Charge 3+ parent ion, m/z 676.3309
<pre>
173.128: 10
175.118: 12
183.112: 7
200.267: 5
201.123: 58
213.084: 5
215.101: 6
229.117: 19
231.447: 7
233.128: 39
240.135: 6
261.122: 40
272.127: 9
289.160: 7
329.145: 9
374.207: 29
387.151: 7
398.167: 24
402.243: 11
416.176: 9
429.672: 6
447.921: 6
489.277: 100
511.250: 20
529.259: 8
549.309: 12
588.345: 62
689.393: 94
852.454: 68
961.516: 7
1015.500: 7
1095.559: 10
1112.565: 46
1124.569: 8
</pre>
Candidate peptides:
1) GDLSGVGDVDPYYTVSLNR, 99%
Mods: none | Chemical formula: C88H135N23O32 | Error: +3.2 ppm | Cleavages seen: 9 of 18 | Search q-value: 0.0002 | Source protein: Tricalbin-3 (TCB3, Q03640) | Position in protein: 811-829 | Precursor neutral mass: 2025.971 Da | Order not shown by the fragments: G1-V6, G7-D10, P11-Y12
Peak identities:
175.118: y1
289.160: y2
402.243: y3
489.277: y4
588.345: y5
689.393: y6
852.454: y7
1112.565: y9
529.259: b6
511.250: b6-H2O
173.128: LS-CO internal
183.112: LS-H2O internal
201.123: LS internal
213.084: DP internal
215.101: DV internal
229.117: DL internal
233.128: PY-CO internal
261.122: PY internal
329.145: GVGD internal
387.151: GDVD internal

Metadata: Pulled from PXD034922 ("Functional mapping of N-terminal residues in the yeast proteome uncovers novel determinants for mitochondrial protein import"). Source species: Saccharomyces cerevisiae. Sample conditions: strain: BY4741; material: cells; genotype: ARD1-protein A tagged; treatment: bait Ard1p (NatA); extract: IgG affinity purification of translating ribosomes (sel-TRAP). Protease for the digest: trypsin. The measurements used Q Exactive as the mass spectrometer and HCD for fragmentation.